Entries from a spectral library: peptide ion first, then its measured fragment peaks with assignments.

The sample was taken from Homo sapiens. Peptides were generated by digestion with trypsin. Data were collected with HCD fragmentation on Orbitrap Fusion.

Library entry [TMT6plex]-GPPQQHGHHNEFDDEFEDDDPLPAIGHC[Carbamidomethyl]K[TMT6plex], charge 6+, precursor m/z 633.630
120.080 ... 950 = immonium F
133.042 ... 37 = immonium C(cam)
136.075 ... 64
141.102 ... 138 = PA-CO internal
158.092 ... 37
167.092 ... 41 = HG-CO internal
169.097 ... 293 = PA internal
175.118 ... 163
183.149 ... 208 = PL-CO internal
185.056 ... 78
195.087 ... 86 = HG internal
196.059 ... 42
203.065 ... 53 = DD-CO internal
211.144 ... 84 = PL internal
213.086 ... 36 = DP internal
226.260 ... 164
226.292 ... 43
227.065 ... 62 = DE-H2O internal
230.170 ... 291 = cleaved tag
231.061 ... 116 = DD internal
245.077 ... 57 = DE internal
248.180 ... 88
249.122 ... 57 = EF-CO internal
277.119 ... 74 = EF internal
282.180 ... 58 = LPA internal
287.191 ... 105 = b1
301.241 ... 51
329.237 ... 76
335.148 ... 136
337.185 ... 167 = y3(2+)
337.856 ... 58 = y7(3+)
342.092 ... 43
346.087 ... 52 = DDD internal
348.173 ... 41
365.696 ... 169 = y4(2+)
376.274 ... 174 = y1
384.242 ... 53 = b2
406.262 ... 37
422.238 ... 153 = y5(2+)
437.738 ... 42 = b6(2+)
440.557 ... 90 = b10(3+)
448.262 ... 49
457.754 ... 130 = y6(2+)
466.249 ... 37 = b7(2+)
474.236 ... 64
476.258 ... 47 = PAIGH internal
483.570 ... 175 = b11(3+)
499.338 ... 41
506.282 ... 999 = y7(2+)
520.780 ... 81
532.593 ... 47 = b12(3+)
534.779 ... 87 = b8(2+)
536.304 ... 367 = y2
562.824 ... 54 = y8(2+)
565.592 ... 40
570.935 ... 152 = b13(3+)
589.313 ... 142
590.305 ... 80
601.803 ... 635
603.302 ... 137 = b9(2+)
603.604 ... 86
609.268 ... 430
609.610 ... 374
611.351 ... 107 = y9(2+)
611.843 ... 108
625.332 ... 45
642.959 ... 80
643.279 ... 48
652.294 ... 205 = b15(3+)
657.401 ... 46
660.324 ... 93 = b10(2+)
668.274 ... 40
673.363 ... 130 = y3
689.362 ... 46
724.851 ... 113 = b11(2+)
730.384 ... 332 = y4
737.413 ... 96 = b5
784.385 ... 38
798.385 ... 54 = b12(2+)
804.476 ... 56
843.464 ... 65 = y5
850.414 ... 37
855.899 ... 120 = b13(2+)
857.423 ... 43
874.463 ... 44 = b6
904.902 ... 47 = b14-NH3(2+)
913.412 ... 216 = b14(2+)
931.478 ... 54
933.518 ... 129
939.433 ... 138
949.481 ... 39
964.440 ... 41
977.930 ... 138 = b15(2+)
1011.558 ... 140 = y7
1038.502 ... 49
1046.477 ... 37
1068.546 ... 71 = b8
1093.531 ... 42
1109.531 ... 63
1110.541 ... 153
ID confidence: 99%

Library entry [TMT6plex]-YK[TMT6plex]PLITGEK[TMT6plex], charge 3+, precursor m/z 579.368
120.081 ... 37
136.075 ... 366 = immonium Y
173.149 ... 55
175.119 ... 100
175.156 ... 58
176.159 ... 64
183.148 ... 40
186.152 ... 41
188.160 ... 86
211.144 ... 58
226.253 ... 132
226.285 ... 156
230.169 ... 999 = cleaved tag
230.197 ... 58
248.180 ... 157
255.144 ... 33
272.168 ... 31
315.263 ... 35
330.268 ... 36
343.252 ... 70
345.197 ... 31
361.750 ... 212
365.235 ... 72 = a1
375.746 ... 222 = b2(2+)
376.277 ... 341 = y1
393.232 ... 132 = b1
405.720 ... 44
410.269 ... 50
434.754 ... 32
466.819 ... 310
472.293 ... 32
475.341 ... 34
480.326 ... 58
480.817 ... 316 = b4(2+)
499.302 ... 54
505.320 ... 78 = y2
523.359 ... 124
537.359 ... 150 = b5(2+)
539.337 ... 156
547.823 ... 111
557.357 ... 56
562.335 ... 172 = y3
566.378 ... 36
586.337 ... 58
593.364 ... 113
596.370 ... 39
616.392 ... 48 = b7(2+)
638.402 ... 46
663.387 ... 374 = y4
672.432 ... 102 = y8(2+)
672.945 ... 49
680.908 ... 43 = b8(2+)
689.921 ... 60
753.972 ... 67
775.479 ... 44
776.471 ... 167 = y5
787.467 ... 43
789.482 ... 90
789.981 ... 268
790.485 ... 429
801.475 ... 82
818.433 ... 76
836.433 ... 44
889.559 ... 39 = y6
986.604 ... 250 = y7
999.629 ... 45
1000.629 ... 99
1002.633 ... 68
1073.715 ... 55 = b5
1421.835 ... 102
1423.844 ... 63
1426.851 ... 42
1427.841 ... 57
ID confidence: 99%

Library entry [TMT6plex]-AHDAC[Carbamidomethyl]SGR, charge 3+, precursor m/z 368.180
133.043 ... 134 = immonium C(cam)
158.092 ... 237 = y1-NH3
173.149 ... 85
175.118 ... 614 = y1
176.159 ... 121
205.639 ... 881
219.636 ... 435 = b2(2+)
225.099 ... 120
226.276 ... 507
230.169 ... 999 = cleaved tag
231.198 ... 70
241.158 ... 99
248.069 ... 74
248.180 ... 433
257.171 ... 108
273.211 ... 104 = a1
277.150 ... 316 = b3(2+)
278.128 ... 72
280.210 ... 70
300.198 ... 71
301.208 ... 271 = b1
312.178 ... 273
319.172 ... 187 = y3
330.187 ... 241
336.696 ... 108
340.237 ... 189
347.933 ... 70
376.277 ... 211
406.237 ... 91
438.267 ... 153 = b2
466.592 ... 71
479.203 ... 206 = y4
550.247 ... 83 = y5
553.285 ... 106 = b3
665.261 ... 112 = y6
ID confidence: 99%

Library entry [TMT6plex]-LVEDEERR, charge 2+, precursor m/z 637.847
136.075 ... 17
157.108 ... 48 = y1-H2O
158.092 ... 84 = y1-NH3
173.150 ... 27
175.118 ... 999 = y1
175.153 ... 25
176.159 ... 24
186.152 ... 24
188.159 ... 23
201.098 ... 33
226.256 ... 31
230.170 ... 375 = cleaved tag
245.076 ... 21 = ED internal
248.179 ... 13
254.161 ... 20
271.186 ... 25
289.199 ... 18
304.159 ... 42
313.209 ... 35 = y2-H2O
314.194 ... 29 = y2-NH3
315.258 ... 136 = a1
331.219 ... 81 = y2
343.253 ... 206 = b1
400.226 ... 19
410.259 ... 18
414.325 ... 31 = a2
415.192 ... 29 = EER internal
433.202 ... 64
442.252 ... 21 = y3-H2O
442.320 ... 116 = b2
443.233 ... 20 = y3-NH3
460.261 ... 30 = y3
507.274 ... 29
508.257 ... 15
529.268 ... 47
536.793 ... 22
541.785 ... 14 = b7-H2O(2+)
543.369 ... 21 = a3
547.280 ... 14
550.792 ... 80 = b7(2+)
559.298 ... 56
559.797 ... 363
561.189 ... 14
571.372 ... 88 = b3
572.271 ... 42 = y4-NH3
588.383 ... 16
589.296 ... 78 = y4
590.308 ... 25
598.824 ... 67
607.831 ... 261
614.405 ... 29
616.837 ... 73
619.840 ... 17
620.327 ... 69
623.284 ... 17
628.841 ... 148 = p-H2O(2+)
629.336 ... 339 = p-NH3(2+)
686.392 ... 316 = b4
687.407 ... 65
704.324 ... 19 = y5
758.337 ... 29
776.340 ... 32
787.439 ... 45 = a5
815.435 ... 141 = b5
816.423 ... 34
872.405 ... 36
914.423 ... 14 = y7-H2O
915.420 ... 34 = y7-NH3
916.478 ... 54 = a6
925.440 ... 16
926.449 ... 22 = b6-H2O
932.436 ... 29 = y7
942.454 ... 13
943.470 ... 60
944.470 ... 152 = b6
946.456 ... 37
960.474 ... 30
961.489 ... 122
963.471 ... 52
1028.493 ... 22
1039.522 ... 16
1040.528 ... 34
1042.532 ... 21
1045.512 ... 19
1055.561 ... 17
1056.526 ... 20
1057.531 ... 59
1058.545 ... 159
1072.577 ... 40 = a7
1074.547 ... 14
1075.551 ... 18
1082.541 ... 24
1083.539 ... 34 = b7-NH3
1084.527 ... 30
1099.548 ... 47
1100.561 ... 175 = b7
1116.565 ... 21
1117.551 ... 50
1118.579 ... 78
1120.572 ... 40
ID confidence: 99%